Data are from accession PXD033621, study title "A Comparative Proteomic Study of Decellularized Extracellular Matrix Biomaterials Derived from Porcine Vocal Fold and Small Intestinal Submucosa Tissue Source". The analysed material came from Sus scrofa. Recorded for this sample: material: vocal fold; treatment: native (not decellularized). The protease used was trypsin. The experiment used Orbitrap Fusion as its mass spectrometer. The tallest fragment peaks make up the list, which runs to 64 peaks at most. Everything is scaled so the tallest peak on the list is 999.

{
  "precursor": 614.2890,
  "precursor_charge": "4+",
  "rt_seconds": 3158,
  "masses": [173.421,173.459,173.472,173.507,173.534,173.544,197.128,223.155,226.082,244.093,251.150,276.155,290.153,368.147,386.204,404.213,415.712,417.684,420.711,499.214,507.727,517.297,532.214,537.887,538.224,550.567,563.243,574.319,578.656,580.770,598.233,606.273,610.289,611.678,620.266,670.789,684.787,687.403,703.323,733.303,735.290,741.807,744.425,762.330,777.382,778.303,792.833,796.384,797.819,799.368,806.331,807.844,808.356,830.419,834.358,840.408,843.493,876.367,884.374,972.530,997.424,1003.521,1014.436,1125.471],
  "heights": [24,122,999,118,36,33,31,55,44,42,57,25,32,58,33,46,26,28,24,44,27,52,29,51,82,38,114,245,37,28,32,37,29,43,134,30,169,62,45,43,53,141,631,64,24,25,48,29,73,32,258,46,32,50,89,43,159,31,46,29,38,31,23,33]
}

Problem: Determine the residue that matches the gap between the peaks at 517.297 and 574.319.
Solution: The residue mass of glycine (G) is 57.021, which matches the gap of 57.022.

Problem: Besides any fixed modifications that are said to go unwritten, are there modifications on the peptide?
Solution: Yes. To be listed: carboxymethylation on C4.

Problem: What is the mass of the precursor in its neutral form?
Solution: Result 2453.127 Da; calc: (m/z − 1.00728) × 4.

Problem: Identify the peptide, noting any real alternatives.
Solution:
#1 HIDC[Carboxymethyl]AHVYQNENEVGLGLQEK | 99%

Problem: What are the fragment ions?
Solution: a(2) = 223.155, NE-H2O internal = 226.082, NE internal = 244.093, b(2) = 251.150, y(2) = 276.155, b(6)(2+) = 368.147, y(3)-H2O = 386.204, y(3) = 404.213, b(7)(2+) = 417.684, b(8)(2+) = 499.214, y(4) = 517.297, b(13)(3+) = 537.887, b(13)(3+) M+1 = 538.224, b(9)(2+) = 563.243, y(5) = 574.319, b(5) = 598.233, b(10)(2+) = 620.266, b(11)(2+) = 684.787, y(6) = 687.403, b(12)-NH3(2+) = 733.303, b(6) = 735.290, b(12)(2+) = 741.807, y(7) = 744.425, b(13)-NH3(2+) = 797.819, b(13)(2+) = 806.331, b(7) = 834.358, y(8) = 843.493, b(15)(2+) = 884.374, y(9) = 972.530, b(8) = 997.424, b(9) = 1125.471

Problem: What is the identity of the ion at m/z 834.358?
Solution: mz=834.358; ion=b(7); description=the first 7 residues (HIDCAHV), charge 1+

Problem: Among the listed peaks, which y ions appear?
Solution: y2, y3, y4, y5, y6, y7, y8 and y9.